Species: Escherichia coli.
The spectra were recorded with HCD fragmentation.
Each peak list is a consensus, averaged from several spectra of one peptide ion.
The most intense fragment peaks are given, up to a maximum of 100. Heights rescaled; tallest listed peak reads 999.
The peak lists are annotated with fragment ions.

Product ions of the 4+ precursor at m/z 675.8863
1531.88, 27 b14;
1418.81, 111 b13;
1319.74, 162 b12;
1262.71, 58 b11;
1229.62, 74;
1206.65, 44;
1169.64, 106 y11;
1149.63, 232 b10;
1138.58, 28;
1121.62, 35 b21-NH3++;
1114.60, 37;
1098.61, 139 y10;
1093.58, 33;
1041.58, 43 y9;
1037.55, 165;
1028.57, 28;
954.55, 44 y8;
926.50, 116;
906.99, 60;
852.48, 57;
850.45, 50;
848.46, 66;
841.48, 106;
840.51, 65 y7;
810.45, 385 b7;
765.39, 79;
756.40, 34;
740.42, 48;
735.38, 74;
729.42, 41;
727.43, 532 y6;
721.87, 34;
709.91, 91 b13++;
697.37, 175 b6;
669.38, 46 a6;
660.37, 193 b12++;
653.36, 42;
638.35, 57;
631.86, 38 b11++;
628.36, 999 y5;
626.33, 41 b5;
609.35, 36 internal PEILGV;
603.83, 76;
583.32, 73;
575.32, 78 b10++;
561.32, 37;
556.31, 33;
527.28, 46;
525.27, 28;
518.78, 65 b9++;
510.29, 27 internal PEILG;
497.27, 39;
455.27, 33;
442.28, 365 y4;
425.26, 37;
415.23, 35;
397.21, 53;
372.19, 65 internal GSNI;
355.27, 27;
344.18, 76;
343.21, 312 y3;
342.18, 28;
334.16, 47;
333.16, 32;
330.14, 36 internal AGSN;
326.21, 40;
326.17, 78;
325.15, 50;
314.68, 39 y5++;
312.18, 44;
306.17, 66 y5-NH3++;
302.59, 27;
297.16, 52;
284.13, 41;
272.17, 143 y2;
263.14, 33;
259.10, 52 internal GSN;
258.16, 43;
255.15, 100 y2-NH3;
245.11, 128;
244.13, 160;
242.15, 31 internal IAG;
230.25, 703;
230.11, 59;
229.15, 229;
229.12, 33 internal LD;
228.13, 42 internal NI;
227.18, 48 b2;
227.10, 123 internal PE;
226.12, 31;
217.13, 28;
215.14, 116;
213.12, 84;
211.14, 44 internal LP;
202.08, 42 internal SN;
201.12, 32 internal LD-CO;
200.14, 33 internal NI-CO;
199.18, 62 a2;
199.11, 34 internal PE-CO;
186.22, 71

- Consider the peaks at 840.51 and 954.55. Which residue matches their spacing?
  Between the peaks lies a gap of 114.04, matching asparagine (N), for which the residue mass is 114.04.

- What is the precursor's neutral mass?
  Neutral mass = 4 × (m/z − 1.00728) = 2699.516 Da.

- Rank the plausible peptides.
  * ILDFHALPEILGVIAGSNIVWVAPR - 99%

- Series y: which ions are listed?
  y2, y3, y4, y5, y6, y7, y8, y9, y10 and y11.

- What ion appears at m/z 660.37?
  At m/z 660.37: b12++, corresponding to the first 12 residues (ILDFHALPEILG), charge 2+.

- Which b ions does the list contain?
  b2, b5, b6, b7, b9, b10, b11, b12, b13 and b14.